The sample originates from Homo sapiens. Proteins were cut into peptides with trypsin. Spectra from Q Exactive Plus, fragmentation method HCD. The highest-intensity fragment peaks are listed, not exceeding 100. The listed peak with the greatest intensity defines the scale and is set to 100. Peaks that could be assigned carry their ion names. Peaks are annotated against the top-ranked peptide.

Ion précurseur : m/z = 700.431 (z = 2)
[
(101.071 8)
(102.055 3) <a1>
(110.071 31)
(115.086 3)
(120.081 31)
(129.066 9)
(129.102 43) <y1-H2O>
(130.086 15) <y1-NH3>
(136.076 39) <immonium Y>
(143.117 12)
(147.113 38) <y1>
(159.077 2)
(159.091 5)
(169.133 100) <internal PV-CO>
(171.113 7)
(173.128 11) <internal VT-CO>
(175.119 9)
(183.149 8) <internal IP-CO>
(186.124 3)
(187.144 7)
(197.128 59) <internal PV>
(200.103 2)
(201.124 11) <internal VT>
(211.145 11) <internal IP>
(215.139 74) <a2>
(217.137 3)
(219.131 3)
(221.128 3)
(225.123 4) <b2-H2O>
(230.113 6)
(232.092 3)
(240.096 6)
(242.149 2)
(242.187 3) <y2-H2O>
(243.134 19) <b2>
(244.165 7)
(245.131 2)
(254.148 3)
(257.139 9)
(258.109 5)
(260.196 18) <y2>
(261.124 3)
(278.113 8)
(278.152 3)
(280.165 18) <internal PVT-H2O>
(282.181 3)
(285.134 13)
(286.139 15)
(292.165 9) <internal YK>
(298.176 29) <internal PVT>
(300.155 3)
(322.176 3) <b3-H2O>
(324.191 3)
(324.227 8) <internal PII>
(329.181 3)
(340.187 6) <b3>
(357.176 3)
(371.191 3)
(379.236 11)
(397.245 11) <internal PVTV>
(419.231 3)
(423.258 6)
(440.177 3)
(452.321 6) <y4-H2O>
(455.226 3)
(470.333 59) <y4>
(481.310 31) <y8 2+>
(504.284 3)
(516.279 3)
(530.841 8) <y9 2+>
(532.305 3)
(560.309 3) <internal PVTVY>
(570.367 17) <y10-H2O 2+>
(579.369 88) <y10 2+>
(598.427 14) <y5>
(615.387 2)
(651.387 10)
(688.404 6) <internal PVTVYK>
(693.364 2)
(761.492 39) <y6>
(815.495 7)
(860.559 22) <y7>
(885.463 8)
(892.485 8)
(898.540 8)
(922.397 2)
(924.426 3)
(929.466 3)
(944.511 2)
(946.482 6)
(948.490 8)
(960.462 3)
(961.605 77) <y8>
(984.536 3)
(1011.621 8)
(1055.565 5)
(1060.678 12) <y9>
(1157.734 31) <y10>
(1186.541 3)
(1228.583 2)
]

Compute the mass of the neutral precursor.
M = (m/z − 1.00728) × 2 = 1398.847 Da.

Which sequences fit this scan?
EIPVTVYKPIIK, 0.99

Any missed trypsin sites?
The peptide contains none.